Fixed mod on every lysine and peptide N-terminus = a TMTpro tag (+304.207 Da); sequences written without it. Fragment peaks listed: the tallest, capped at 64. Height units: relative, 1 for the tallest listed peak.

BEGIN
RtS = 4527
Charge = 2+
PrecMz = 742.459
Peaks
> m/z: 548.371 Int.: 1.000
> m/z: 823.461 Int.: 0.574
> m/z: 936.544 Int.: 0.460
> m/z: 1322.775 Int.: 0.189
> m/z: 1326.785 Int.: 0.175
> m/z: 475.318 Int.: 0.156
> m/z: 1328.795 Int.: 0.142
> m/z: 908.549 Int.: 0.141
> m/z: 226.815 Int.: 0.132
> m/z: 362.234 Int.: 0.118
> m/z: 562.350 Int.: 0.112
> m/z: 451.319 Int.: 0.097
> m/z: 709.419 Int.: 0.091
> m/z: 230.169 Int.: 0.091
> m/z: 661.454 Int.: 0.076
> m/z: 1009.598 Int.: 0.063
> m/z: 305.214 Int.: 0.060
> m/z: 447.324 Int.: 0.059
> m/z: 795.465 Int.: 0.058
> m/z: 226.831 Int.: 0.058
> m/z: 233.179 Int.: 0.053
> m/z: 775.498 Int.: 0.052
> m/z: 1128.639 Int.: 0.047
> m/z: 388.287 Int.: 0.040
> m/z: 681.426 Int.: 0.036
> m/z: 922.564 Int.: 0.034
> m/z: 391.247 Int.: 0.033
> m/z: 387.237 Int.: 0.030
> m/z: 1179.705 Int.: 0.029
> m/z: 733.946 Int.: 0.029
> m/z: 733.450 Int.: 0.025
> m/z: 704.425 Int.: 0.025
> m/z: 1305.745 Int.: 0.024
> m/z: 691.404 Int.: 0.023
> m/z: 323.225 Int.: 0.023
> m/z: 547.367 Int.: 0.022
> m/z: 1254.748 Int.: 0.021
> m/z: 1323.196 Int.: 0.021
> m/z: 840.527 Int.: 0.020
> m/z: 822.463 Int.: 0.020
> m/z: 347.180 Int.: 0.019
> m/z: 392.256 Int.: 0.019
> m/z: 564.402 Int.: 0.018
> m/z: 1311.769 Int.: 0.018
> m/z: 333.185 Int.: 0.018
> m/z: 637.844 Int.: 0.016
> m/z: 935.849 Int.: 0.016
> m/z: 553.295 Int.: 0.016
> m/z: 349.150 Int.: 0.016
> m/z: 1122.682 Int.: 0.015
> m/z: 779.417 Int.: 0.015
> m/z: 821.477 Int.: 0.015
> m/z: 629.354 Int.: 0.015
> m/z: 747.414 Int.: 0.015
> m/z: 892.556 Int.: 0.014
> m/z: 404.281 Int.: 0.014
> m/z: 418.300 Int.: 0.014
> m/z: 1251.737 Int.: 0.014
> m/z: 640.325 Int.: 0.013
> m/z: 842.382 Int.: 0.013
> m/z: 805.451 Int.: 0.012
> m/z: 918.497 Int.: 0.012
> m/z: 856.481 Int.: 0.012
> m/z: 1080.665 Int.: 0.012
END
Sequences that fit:
1) GISFNIPK 0.50
2) GISFNLPK 0.50
These differ only by I and L, which have the same mass.
Measured neutral mass: 1482.903 Da
Assignments for the leading candidate: cleaved tag = 305.21, int SFN = 349.15, b1 = 362.23, a2 = 447.32, y1 = 451.32, b2 = 475.32, y2 = 548.37, b3 = 562.35, y3 = 661.45, a4 = 681.43, b4-H2O = 691.40, b4 = 709.42, precursor-H2O²⁺ = 733.45, precursor-NH3²⁺ = 733.95, y4 = 775.50, a5 = 795.47, b5-H2O = 805.45, b5 = 823.46, a6 = 908.55, y5 = 922.56, b6 = 936.54, y6 = 1009.60, y7 = 1122.68

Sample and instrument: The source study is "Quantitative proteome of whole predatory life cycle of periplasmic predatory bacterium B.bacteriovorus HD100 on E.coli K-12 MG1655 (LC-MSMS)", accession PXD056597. This sample is of Bdellovibrio bacteriovorus HD100 origin. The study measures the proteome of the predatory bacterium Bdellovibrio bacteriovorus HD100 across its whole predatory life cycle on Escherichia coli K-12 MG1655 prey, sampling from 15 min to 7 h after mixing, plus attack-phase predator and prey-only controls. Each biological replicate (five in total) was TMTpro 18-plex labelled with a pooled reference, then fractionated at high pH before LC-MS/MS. Sample conditions: strain: HD100 and K-12 MG1655; material: cell pellet; genotype: wild type; medium: Ca/HEPES buffer. Digest: trypsin. Acquisition instrument: Orbitrap Fusion Lumos.